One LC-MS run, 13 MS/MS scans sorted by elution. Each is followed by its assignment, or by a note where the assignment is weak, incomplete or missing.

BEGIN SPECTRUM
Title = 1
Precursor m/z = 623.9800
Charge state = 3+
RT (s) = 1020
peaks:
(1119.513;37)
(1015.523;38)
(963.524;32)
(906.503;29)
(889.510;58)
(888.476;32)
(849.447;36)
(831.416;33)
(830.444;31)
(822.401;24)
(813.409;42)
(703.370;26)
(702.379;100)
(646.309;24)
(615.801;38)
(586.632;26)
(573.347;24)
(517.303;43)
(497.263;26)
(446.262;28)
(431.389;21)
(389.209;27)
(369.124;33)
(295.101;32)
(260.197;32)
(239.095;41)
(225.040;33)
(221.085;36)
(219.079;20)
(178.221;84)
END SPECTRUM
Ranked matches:
1) VM(ox)IHQPMGGAQGQAADIK as its M+2 isotope (prob. 0.60)
2) VMIHQPM(ox)GGAQGQAADIK as its M+2 isotope (prob. 0.25)
The peaks do not settle the modification site.
Interpreted peaks under the best match: y_7 = 702.38; y_5 = 517.30; y_8-NH3 = 813.41; y_11 = 1015.52; y_2 = 260.20; y_8 = 830.44; y_4 = 446.26; b_4 = 497.26

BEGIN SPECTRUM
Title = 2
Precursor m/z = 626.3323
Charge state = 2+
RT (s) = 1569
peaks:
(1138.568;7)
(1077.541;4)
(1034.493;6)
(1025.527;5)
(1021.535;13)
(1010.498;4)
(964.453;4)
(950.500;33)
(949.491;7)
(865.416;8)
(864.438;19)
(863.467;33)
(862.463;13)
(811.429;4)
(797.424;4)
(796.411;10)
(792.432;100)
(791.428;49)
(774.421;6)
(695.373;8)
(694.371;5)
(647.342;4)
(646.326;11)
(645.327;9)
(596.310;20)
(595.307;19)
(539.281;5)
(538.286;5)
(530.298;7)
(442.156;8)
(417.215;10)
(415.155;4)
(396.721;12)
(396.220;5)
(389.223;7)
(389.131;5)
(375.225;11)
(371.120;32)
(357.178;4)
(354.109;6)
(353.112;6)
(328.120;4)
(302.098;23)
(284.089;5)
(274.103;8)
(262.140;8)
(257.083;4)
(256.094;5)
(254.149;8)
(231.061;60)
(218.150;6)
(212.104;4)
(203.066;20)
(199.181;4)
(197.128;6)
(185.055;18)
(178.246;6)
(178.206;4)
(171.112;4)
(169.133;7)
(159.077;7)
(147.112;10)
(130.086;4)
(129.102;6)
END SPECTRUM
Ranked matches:
1) LGADVTAVDVAAK and a sodium ion in place of a proton (+21.982 Da), position not fixed by the fragments (prob. 0.40)
2) anything else (prob. 0.60)
Interpreted peaks: y_1 = 147.11; y_8 = 796.41; y_7 = 695.37; y_12 = 1138.57; b_11 = 1034.49; y_2 = 218.15; y_1-H2O = 129.10; b_6-H2O = 539.28; y_1-NH3 = 130.09; b_4 = 357.18; y_10 = 1010.50; b_2 = 171.11

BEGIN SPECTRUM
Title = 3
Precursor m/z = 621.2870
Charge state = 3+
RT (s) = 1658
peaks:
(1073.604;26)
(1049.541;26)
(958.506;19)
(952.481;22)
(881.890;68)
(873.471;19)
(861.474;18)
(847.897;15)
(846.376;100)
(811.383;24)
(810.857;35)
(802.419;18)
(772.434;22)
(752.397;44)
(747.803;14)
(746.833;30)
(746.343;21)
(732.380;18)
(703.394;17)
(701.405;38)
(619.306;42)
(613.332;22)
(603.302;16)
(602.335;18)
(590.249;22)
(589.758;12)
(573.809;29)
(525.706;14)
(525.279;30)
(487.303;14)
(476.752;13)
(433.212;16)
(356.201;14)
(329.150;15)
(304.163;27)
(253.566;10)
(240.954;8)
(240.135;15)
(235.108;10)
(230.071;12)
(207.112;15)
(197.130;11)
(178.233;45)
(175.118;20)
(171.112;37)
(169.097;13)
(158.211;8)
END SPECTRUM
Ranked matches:
1) VAAETYDGTAELSVEER + a sodium ion in place of a proton (+21.982 Da) (site open) (prob. 0.90)
Interpreted peaks: y_15(2+) = 846.38; y_16(2+) = 881.89; y_5 = 619.31; b_2 = 171.11; y_14(2+) = 810.86; y_2 = 304.16; y_13(2+) = 746.34; y_1 = 175.12; y_6 = 732.38; y_3 = 433.21

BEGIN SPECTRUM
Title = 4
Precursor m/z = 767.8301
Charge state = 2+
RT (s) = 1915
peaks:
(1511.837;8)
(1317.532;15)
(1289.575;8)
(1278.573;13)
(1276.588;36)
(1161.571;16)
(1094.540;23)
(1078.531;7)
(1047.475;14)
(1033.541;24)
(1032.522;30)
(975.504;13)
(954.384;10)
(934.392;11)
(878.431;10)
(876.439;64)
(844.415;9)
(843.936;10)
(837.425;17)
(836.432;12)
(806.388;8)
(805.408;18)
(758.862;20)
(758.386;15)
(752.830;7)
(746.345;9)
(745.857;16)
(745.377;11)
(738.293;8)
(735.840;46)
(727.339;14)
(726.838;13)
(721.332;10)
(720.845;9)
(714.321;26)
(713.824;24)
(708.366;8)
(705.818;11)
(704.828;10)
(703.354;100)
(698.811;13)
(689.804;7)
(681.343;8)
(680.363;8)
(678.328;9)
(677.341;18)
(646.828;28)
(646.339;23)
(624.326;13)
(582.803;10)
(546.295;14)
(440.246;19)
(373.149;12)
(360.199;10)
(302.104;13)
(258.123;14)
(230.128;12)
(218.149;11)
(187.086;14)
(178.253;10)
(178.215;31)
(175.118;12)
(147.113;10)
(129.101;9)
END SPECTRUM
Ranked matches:
1) DDGTVIDTDFSEAK with a sodium ion in place of a proton (+21.982 Da) (unlocalised) (prob. 0.40)
2) anything else (prob. 0.60)
Interpreted peaks: b_12 = 1317.53; y_9 = 1047.48; y_8 = 934.39; y_2 = 218.15; b_9 = 954.38; y_1 = 147.11; y_6-H2O = 678.33; b_7 = 738.29

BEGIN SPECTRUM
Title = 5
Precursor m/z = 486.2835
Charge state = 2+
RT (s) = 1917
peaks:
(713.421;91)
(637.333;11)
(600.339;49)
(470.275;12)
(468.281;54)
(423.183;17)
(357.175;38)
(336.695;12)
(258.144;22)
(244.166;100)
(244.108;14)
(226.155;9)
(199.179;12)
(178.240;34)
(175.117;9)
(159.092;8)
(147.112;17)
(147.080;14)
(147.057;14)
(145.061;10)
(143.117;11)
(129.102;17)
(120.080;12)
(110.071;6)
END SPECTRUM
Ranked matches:
1) SGIIDQLPK as its M+1 isotope (prob. 0.99)
Interpreted peaks: y_2 = 244.17; y_6 = 713.42; y_4-NH3 = 468.28; y_5 = 600.34; internal IDQ = 357.18; b_3 = 258.14; y_1-H2O = 129.10; y_1 = 147.11; b_2 = 145.06; y_2-H2O = 226.16

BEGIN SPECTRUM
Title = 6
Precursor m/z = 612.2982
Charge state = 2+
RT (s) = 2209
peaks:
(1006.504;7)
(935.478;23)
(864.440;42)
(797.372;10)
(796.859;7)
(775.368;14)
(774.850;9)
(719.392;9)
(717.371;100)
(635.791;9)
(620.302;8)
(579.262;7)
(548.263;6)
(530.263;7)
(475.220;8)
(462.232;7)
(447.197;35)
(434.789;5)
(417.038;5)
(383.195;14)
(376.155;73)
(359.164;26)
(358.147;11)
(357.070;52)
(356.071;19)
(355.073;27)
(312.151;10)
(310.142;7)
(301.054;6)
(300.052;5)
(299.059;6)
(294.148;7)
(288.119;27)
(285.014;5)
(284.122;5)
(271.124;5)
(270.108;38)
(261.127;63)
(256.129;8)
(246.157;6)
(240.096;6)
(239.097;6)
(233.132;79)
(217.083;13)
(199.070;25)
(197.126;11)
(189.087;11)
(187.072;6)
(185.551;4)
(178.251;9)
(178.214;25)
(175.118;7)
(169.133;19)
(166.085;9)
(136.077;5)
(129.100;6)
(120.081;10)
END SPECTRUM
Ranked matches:
1) DTAAFPASWTR as its M+1 isotope (prob. 0.99)
Interpreted peaks: y_6 = 717.37; y_7 = 864.44; b_3-H2O = 270.11; b_3 = 288.12; b_2-H2O = 199.07; y_8 = 935.48; b_2 = 217.08; a_2 = 189.09; Imm-F = 120.08; internal PAS = 256.13; y_1 = 175.12

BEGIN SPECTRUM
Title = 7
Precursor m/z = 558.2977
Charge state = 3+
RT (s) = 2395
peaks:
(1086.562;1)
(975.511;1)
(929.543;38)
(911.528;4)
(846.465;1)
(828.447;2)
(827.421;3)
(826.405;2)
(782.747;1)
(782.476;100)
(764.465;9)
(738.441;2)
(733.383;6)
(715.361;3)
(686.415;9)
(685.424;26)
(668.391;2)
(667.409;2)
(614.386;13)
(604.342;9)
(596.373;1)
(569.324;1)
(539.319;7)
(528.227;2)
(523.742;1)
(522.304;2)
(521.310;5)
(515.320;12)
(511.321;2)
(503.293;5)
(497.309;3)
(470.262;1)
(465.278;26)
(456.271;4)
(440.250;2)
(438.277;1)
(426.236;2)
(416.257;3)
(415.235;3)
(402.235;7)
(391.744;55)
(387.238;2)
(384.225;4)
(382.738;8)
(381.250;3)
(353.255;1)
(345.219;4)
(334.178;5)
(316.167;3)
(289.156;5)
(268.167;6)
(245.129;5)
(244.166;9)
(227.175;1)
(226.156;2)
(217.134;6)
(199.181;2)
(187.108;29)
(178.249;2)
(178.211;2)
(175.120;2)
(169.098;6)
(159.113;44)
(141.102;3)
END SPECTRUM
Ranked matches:
1) IIQDVEELETSAAVR (prob. 0.90)
Interpreted peaks: y_6 = 604.34; y_7 = 733.38; y_5 = 503.29; y_3 = 345.22; y_7-H2O = 715.36; b_7 = 827.42; y_4 = 416.26; a_2 = 199.18; y_1 = 175.12; y_8-H2O = 828.45; y_8 = 846.47; y_10-H2O = 1086.56; b_5 = 569.32; b_2 = 227.18; y_9 = 975.51; b_4 = 470.26

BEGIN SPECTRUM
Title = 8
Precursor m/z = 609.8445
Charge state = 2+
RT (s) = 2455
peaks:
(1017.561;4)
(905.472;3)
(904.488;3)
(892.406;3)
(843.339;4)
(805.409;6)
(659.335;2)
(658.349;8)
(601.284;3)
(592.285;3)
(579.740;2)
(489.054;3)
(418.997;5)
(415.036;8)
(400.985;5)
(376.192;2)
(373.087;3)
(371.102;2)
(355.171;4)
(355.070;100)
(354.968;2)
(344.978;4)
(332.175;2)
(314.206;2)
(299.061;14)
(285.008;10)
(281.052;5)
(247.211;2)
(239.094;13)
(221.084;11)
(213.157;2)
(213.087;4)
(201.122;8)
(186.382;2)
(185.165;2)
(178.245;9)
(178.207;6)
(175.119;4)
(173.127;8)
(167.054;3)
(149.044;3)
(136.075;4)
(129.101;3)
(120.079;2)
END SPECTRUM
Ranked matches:
1) TVIVFPDAVEK as its M+1 isotope (prob. 0.65)
2) anything else (prob. 0.35)
Interpreted peaks: b_2 = 201.12; a_2 = 173.13; y_6 = 658.35; y_7 = 805.41; y_9 = 1017.56; y_8 = 904.49; y_1-H2O = 129.10; Imm-F = 120.08; b_3 = 314.21

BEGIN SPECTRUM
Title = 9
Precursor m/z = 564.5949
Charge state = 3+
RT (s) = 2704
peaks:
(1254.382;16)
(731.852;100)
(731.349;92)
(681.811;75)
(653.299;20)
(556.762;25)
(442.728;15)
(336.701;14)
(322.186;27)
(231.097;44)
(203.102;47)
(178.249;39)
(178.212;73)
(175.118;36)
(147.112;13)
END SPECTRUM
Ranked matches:
1) TEVGPAPFAGYEEFR, carrying a sodium ion in place of a proton (+21.982 Da) at an undetermined site (prob. 0.40)
2) anything else (prob. 0.60)
Interpreted peaks: y_13(2+)+i = 731.85; y_13(2+) = 731.35; y_12(2+) = 681.81; a_2 = 203.10; b_2 = 231.10; y_1 = 175.12; y_2 = 322.19; y_11(2+) = 653.30

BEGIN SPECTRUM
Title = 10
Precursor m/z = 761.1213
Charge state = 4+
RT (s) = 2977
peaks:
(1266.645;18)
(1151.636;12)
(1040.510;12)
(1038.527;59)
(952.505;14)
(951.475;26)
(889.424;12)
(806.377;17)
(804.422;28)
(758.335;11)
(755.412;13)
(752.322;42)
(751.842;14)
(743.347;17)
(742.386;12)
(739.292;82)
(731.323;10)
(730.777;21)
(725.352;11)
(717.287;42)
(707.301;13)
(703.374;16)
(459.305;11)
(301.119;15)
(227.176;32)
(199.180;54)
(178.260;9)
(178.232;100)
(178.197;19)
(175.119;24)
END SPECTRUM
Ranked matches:
1) LIVMYDDNHISIDGSTDISFTEDVGKR as its M+1 isotope (prob. 0.90)
Interpreted peaks: y_9 = 1038.53; a_2 = 199.18; b_2 = 227.18; y_7 = 804.42; y_1 = 175.12; y_11 = 1266.65; y_6 = 703.37; y_4 = 459.31

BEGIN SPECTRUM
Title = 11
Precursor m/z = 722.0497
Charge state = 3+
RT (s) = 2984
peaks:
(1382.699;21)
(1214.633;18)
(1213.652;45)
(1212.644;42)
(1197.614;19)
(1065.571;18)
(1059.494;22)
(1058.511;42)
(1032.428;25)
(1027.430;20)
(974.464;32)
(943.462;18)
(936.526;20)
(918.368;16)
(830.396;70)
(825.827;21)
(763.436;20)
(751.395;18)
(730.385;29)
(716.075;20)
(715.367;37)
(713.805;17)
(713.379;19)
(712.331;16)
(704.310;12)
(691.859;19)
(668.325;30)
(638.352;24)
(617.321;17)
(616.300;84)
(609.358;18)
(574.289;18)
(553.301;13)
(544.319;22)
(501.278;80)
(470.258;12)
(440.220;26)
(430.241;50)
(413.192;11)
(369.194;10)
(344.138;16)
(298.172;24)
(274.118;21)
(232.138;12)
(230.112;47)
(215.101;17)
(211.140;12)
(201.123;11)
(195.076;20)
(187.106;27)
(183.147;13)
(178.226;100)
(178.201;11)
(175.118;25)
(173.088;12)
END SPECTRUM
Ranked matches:
1) ATPLSPLTPGAVDLDVDAPASR as its M+1 isotope (prob. 0.90)
Interpreted peaks: y_6 = 616.30; y_5 = 501.28; y_8 = 830.40; y_4 = 430.24; y_10 = 1058.51; y_7 = 715.37; y_1 = 175.12; y_14 = 1382.70; b_8-H2O = 763.44; y_14(2+) = 691.86; internal PLSPLT = 609.36; internal PGAVDL = 553.30; b_5 = 470.26

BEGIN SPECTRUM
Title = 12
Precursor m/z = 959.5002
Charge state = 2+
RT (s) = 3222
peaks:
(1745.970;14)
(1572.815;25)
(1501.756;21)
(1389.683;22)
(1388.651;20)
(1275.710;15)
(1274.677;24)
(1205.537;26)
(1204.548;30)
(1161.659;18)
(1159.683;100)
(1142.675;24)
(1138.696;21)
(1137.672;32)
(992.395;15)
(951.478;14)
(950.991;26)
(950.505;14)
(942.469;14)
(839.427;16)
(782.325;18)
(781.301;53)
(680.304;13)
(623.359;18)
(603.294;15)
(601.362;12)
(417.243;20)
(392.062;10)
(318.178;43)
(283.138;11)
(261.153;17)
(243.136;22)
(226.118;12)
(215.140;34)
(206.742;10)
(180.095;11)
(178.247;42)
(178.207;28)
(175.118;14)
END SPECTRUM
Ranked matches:
1) ELTDNADPNIVIALVGNK + a sodium ion in place of a proton (+21.982 Da) (site open) (prob. 0.90)
Interpreted peaks: b_7 = 781.30; y_3 = 318.18; a_2 = 215.14; b_11 = 1204.55; prec-NH3(2+) = 950.99; b_2 = 243.14; b_14 = 1501.76; b_13 = 1388.65; y_4 = 417.24; y_2 = 261.15; b_9 = 992.40; prec-H2O(2+) = 950.51; y_6 = 601.36

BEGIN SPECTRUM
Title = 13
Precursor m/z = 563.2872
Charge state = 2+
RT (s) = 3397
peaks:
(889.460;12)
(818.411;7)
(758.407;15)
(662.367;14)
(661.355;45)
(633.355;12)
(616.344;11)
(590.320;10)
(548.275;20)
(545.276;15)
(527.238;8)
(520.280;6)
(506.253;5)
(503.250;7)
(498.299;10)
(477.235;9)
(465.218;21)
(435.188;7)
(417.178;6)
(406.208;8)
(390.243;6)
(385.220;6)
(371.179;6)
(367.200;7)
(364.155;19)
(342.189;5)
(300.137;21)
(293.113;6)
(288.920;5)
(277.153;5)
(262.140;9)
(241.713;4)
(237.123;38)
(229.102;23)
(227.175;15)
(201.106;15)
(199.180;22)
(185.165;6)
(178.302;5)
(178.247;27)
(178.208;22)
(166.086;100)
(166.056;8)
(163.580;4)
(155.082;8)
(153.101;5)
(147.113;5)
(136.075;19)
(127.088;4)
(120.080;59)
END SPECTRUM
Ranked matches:
1) LLYEAAPMAF (prob. 0.99)
Interpreted peaks: y_1 = 166.09; Imm-F = 120.08; b_6 = 661.36; y_2 = 237.12; internal PM = 229.10; a_2 = 199.18; internal APM = 300.14; y_4 = 465.22; Imm-Y = 136.08; b_7 = 758.41; internal PM-CO = 201.11; b_2 = 227.18; b_5 = 590.32; internal LYEA = 477.24; internal YEAA = 435.19; internal YE = 293.11; b_3 = 390.24; internal LY = 277.15

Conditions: Source species: Pyropia haitanensis. The sample: material: thalli; treatment: desiccation to 5% relative water content. The enzyme used for digestion was trypsin. For these measurements the instrument was Orbitrap Fusion Lumos and fragmentation was done by HCD.